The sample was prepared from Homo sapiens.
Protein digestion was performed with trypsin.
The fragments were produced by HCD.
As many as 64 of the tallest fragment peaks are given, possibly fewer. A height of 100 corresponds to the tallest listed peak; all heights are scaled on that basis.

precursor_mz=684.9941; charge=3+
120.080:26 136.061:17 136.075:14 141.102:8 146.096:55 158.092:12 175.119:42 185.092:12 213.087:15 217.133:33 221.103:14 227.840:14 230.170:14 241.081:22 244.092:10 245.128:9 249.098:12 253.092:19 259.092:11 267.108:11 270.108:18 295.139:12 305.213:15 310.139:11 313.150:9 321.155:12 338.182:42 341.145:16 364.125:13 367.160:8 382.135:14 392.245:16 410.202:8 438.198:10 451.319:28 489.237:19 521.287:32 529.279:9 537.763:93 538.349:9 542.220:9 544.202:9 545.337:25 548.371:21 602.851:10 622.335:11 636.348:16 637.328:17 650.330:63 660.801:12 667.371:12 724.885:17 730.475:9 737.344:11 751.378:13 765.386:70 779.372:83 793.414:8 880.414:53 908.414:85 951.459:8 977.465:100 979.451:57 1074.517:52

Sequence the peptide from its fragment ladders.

Charge 3+ and m/z 684.9941 put the neutral mass of the precursor at 2051.960 Da.

y series, read from the C-terminus, starting from water plus a proton (19.018):
y1 175.119: +156.101 = R
y2 338.182: +163.063 = Y
y 637.328: +299.146 = a gap (could be L/I + W, in either order)
y 765.386: +128.058 = a gap (could be Q, or A + G, in either order)
y 880.414: +115.028 = D
y 977.465: +97.051 = P
y 1074.517: +97.052 = P
Between the last y ion and the whole peptide (MH+): 978.45 = a gap that this step does not resolve

b ladder (N-terminus first), start = proton (1.007):
b1 392.245: +391.238 = S with the terminal +304.21
b2 521.287: +129.042 = E
b3 650.330: +129.043 = E
b4 779.372: +129.042 = E
b5 908.414: +129.042 = E
b6 979.451: +71.037 = A

These singly charged ions give only part of the sequence: [TMTpro]-SEEEEAPPD[gap 128.058][gap 299.146]YR.

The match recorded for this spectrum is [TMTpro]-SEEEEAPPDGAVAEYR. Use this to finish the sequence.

Gap 128.058 -> GA (128.059)
Gap 299.146 -> VAE (299.148)
The peptide's calculated mass is 2051.961 Da.

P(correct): 0.99
Fragment matches:
977.465 → y9
537.763 → y10(2+)
908.414 → b5
779.372 → b4
765.386 → y7
650.330 → b3
979.451 → b6
880.414 → y8
1074.517 → y10
175.119 → y1
338.182 → y2
521.287 → b2
241.081 → EE-18 internal
489.237 → y9(2+)
270.108 → PDG internal
637.328 → y5
392.245 → b1
341.145 → PDGA internal
305.213 → cleaved tag
213.087 → PD internal
136.075 → immonium Y
751.378 → a4
158.092 → y1-17
185.092 → PD-28 internal
321.155 → y2-17
259.092 → EE internal
310.139 → PPD internal
622.335 → a3
244.092 → DGA internal
438.198 → PPDGA internal
367.160 → PPDG internal
951.459 → a6